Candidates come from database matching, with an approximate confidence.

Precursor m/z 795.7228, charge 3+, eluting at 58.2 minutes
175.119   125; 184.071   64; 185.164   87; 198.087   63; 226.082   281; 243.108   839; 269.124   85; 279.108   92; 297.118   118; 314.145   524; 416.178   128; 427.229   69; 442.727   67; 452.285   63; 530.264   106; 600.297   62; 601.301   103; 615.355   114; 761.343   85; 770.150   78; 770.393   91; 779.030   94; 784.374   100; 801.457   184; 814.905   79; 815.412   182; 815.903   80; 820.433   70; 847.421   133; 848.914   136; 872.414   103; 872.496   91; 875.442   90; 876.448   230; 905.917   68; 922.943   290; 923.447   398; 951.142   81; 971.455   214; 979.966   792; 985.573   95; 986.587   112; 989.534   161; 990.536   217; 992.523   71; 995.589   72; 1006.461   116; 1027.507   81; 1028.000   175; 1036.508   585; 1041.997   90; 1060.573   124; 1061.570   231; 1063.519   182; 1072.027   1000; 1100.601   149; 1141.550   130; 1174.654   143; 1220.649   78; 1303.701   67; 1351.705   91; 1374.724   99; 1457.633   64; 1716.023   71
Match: NQALNTDNYGH(+57.02)DLASVQALQR, likely, 70%
Peaks accounted for: 175.119 (y1 +R); 615.355 (y5); 801.457 (y7 +SV); 872.496 (y8 +A); 985.573 (y9 +L); 1100.601 (y10 +D); 1351.705 (y12 +GH(+57.02)); 814.905 (y14 2+ +NY); 872.414 (y15 2+ +D); 922.943 (y16 2+ +T); 979.966 (y17 2+ +N); 1036.508 (y18 2+ +L); 1072.027 (y19 2+ +A); 243.108 (b2 +NQ); 314.145 (b3 +A); 427.229 (b4 +L); 1041.997 (b19 2+); 971.455 (y17-NH3 2+); 1027.507 (y18-H2O 2+); 1028.000 (y18-NH3 2+); 1063.519 (y19-NH3 2+); 226.082 (b2-NH3); 297.118 (b3-NH3); 923.447 (y16 2+ iso1)

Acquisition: The sample material stems from Homo sapiens. Proteins were proteolysed with trypsin. Setup: Orbitrap Fusion Lumos, HCD.